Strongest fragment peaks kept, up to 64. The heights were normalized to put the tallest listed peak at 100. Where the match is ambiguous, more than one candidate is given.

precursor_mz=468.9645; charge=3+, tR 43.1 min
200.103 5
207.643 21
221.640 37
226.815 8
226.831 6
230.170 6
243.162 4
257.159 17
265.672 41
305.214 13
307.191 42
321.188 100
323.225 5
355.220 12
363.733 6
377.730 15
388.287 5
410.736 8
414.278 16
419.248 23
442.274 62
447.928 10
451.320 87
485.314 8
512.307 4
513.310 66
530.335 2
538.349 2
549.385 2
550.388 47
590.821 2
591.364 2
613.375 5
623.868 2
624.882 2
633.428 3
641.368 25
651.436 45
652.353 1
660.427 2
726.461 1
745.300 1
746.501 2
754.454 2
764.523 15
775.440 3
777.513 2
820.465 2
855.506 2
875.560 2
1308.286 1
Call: (tmtpro)-HAQLTVK(tmtpro) 99%
Chemical formula: C51[13C]14H111N13[15N]4O16
Calculated mass: 1403.8746 Da
Error: -2.1 ppm
Bonds covered: 6 of 6
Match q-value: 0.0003
Neutral mass: 1403.872 Da
Interpreted peaks: int AQ at 200.10, b1++ at 221.64, b2++ at 257.16, tag ion at 305.21, b3++ at 321.19, b4++ at 377.73, a1 at 414.28, b5-H2O++ at 419.25, b1 at 442.27, y1 at 451.32, a2 at 485.31, b2 at 513.31, y2 at 550.39, a3 at 613.38, y3-H2O at 633.43, b3 at 641.37, y3 at 651.44, a4 at 726.46, b4 at 754.45, y4 at 764.52, b5 at 855.51, y5-NH3 at 875.56

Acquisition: Cleavage enzyme: trypsin. Run on Orbitrap Fusion Lumos.